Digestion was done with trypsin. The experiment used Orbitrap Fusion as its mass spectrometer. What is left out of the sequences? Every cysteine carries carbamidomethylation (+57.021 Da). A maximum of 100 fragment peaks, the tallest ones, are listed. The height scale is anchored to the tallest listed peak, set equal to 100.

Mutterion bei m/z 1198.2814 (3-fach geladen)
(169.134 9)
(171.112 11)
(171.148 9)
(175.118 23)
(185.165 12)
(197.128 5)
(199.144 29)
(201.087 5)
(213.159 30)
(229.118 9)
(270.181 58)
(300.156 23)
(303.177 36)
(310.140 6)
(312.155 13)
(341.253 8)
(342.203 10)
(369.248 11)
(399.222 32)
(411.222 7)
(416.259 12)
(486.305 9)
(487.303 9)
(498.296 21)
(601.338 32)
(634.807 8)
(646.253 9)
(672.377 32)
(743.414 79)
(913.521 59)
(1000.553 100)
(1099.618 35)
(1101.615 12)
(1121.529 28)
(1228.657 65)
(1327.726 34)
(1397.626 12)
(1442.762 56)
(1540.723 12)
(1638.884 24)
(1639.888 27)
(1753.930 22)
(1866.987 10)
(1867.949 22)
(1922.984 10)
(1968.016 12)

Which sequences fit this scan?
VVAVEPETSCALNAALTNGGPVDVEVSGIAANALGAR [very high]

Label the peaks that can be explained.
169.134 int PV-CO; 171.112 int VA; 171.148 a2; 175.118 y1; 197.128 int PV; 199.144 b2; 229.118 int VE; 270.181 b3; 300.156 int AVE; 303.177 y3; 312.155 int PVD; 341.253 a4; 369.248 b4; 399.222 int VAVE; 411.222 int PVDV; 416.259 y4; 487.303 y5; 498.296 b5; 601.338 y6; 646.253 int PETSCA; 672.377 y7; 743.414 y8; 913.521 y10; 1000.553 y11; 1099.618 y12; 1228.657 y13; 1327.726 y14; 1442.762 y15; 1638.884 y17; 1639.888 y17 M+1; 1866.987 y20; 1968.016 y21

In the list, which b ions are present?
b2, b3, b4 and b5.

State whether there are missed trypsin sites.
No missed sites.

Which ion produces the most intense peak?
The ion y11 accounts for m/z 1000.553: the last 11 residues (SGIAANALGAR), charge 1+.